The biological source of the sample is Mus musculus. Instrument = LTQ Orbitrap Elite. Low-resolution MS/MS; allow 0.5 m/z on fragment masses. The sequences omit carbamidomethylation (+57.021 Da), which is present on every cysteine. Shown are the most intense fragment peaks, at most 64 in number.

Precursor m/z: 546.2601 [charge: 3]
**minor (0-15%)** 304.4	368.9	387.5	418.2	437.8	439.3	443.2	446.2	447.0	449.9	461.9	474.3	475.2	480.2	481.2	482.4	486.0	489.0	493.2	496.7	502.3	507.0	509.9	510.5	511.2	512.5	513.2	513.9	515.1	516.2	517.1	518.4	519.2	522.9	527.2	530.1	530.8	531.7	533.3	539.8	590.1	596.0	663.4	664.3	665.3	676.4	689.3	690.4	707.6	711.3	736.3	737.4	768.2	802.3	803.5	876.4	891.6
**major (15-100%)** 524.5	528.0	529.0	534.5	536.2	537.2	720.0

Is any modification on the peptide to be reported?
None to report.

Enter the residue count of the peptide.
15 amino acid residues.

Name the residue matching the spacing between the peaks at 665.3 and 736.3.
Gap: 71.0 | Match: alanine (A) | Residue mass: 71.0

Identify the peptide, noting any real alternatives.
TPSCQDIVAGDMSKK
P(correct): 99%

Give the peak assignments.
[(493.2, "y4+"), (665.3, "y6+"), (736.3, "y7+"), (368.9, "y7++"), (676.4, "y12++"), (720.0, "y13++"), (446.2, "b4+"), (689.3, "b6+"), (802.3, "b7+"), (737.4, "y7+ isotope"), (803.5, "b7+ isotope")]

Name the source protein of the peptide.
Lymphocyte-specific protein 1 (Lsp1, P19973), residues 271 to 285.